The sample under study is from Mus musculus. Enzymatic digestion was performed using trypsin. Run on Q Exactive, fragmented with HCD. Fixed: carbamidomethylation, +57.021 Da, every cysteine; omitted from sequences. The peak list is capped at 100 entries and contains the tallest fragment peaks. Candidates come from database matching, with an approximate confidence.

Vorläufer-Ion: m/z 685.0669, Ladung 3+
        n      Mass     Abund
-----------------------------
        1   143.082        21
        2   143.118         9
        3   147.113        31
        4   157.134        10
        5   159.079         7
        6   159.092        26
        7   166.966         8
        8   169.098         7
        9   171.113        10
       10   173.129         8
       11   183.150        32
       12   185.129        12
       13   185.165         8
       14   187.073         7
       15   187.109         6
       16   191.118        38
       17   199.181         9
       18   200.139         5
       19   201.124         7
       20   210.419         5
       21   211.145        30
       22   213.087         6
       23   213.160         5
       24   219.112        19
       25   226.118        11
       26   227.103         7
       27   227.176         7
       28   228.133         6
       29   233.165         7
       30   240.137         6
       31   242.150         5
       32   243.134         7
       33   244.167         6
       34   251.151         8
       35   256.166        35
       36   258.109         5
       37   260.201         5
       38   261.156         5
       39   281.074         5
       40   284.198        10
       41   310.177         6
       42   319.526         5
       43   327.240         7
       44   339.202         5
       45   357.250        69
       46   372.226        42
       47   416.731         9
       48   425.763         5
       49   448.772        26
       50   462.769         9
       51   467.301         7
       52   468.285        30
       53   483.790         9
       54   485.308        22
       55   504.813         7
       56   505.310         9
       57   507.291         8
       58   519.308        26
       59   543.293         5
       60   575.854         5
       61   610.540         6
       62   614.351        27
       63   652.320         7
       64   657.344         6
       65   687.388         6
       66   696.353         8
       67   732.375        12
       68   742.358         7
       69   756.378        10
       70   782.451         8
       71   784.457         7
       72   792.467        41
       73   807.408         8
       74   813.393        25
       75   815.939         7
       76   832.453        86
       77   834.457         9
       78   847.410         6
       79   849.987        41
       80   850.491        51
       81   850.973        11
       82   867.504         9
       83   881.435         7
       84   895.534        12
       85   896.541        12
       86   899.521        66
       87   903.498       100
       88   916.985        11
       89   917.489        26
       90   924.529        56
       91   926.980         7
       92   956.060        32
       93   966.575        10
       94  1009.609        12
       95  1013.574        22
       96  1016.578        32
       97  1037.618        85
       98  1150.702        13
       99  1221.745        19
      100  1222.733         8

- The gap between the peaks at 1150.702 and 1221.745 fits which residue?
  The difference is 71.043, which corresponds to alanine (A), residue mass 71.037.

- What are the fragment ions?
  147.11 -> y1 +K, 260.20 -> y2 +I, 357.25 -> y3 +P, 485.31 -> y4 +Q, 614.35 -> y5 +E, 832.45 -> y7 +FA, 416.73 -> y7 2+, 903.50 -> y8 +A, 1016.58 -> y9 +L, 792.47 -> y14 2+, 849.99 -> y15 2+ +D, 899.52 -> y16 2+ +V, 956.06 -> y17 2+ +L, 143.08 -> b2 +AA, 256.17 -> b3 +L, 924.53 -> b9, 462.77 -> b9 2+, 1037.62 -> b10 +L, 519.31 -> b10 2+, 1150.70 -> b11 +L, 575.85 -> b11 2+, 1221.75 -> b12 +A, 467.30 -> y4-H2O, 468.29 -> y4-NH3, 143.12 -> int(GL-CO), 157.13 -> int(AL-CO), 171.11 -> int(GL), 183.15 -> int(PI-CO), 185.13 -> int(AL), 185.17 -> int(LV-CO), 191.12 -> int(AF-CO), 199.18 -> int(LL-CO), 211.15 -> int(PI), 213.16 -> int(LV), 219.11 -> int(AF), 226.12 -> int(QP), 227.18 -> int(LL), 258.11 -> int(EQ), 284.20 -> int(ALV), 339.20 -> int(QPI), 850.49 -> y15 2+ isotope

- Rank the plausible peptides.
  AALVDQRGLLLAFAEQPIK (99%)

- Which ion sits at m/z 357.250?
  It is y3 at m/z 357.250: the last 3 residues (PIK), charge 1+.